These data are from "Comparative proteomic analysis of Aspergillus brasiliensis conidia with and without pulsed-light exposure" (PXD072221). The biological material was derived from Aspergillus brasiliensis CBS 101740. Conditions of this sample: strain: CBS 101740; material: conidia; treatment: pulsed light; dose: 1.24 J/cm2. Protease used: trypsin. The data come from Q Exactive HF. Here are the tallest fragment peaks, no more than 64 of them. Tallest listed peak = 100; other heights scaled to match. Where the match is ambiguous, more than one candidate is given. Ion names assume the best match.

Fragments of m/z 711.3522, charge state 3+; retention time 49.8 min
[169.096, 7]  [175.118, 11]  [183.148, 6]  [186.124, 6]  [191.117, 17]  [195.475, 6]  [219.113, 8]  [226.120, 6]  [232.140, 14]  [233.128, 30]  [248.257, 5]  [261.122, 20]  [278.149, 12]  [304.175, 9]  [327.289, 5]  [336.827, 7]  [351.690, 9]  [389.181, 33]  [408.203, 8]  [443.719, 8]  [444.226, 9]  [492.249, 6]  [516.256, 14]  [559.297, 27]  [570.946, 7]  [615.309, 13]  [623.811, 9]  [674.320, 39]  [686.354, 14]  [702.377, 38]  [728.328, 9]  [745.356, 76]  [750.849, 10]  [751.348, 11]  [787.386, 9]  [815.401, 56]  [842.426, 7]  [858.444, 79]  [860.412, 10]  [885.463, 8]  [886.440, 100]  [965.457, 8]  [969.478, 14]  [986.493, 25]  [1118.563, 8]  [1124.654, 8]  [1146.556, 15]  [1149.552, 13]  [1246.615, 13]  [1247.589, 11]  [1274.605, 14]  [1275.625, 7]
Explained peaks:
ion	m/z
internal AP	169.096
y1	175.118
y2	232.140
internal PY-CO	233.128
internal PY	261.122
b2	304.175
internal PYQ	389.181
b7²⁺	408.203
b8²⁺	443.719
b9²⁺	492.249
b4	516.256
y5	559.297
y11²⁺	623.811
y6	674.320
b6	686.354
y7-NH3	728.328
y7	745.356
y14-NH3²⁺	750.849
y14-NH3²⁺ iso1	751.348
b14²⁺	787.386
b7	815.401
y8	858.444
b8	886.440
y9-NH3	969.478
y9	986.493
a10	1118.563
b10	1146.556
y10	1149.552
y11	1246.615
b11	1274.605
Potential peptides:
1. FRPDVAEAPYQLADNNVGR (99%)
Elemental formula: C93H142N28O30 | Theoretical neutral mass: 2131.0447 Da | Mass error: -4.6 ppm | Backbone bonds with an ion: 13 of 18 | Protein match: Catalase core domain-containing protein (ASPBRDRAFT_208500, A0A1L9UDN4) | Position in protein: 428-446 | Protein's organism: Aspergillus brasiliensis | Neutral mass: 2131.035 Da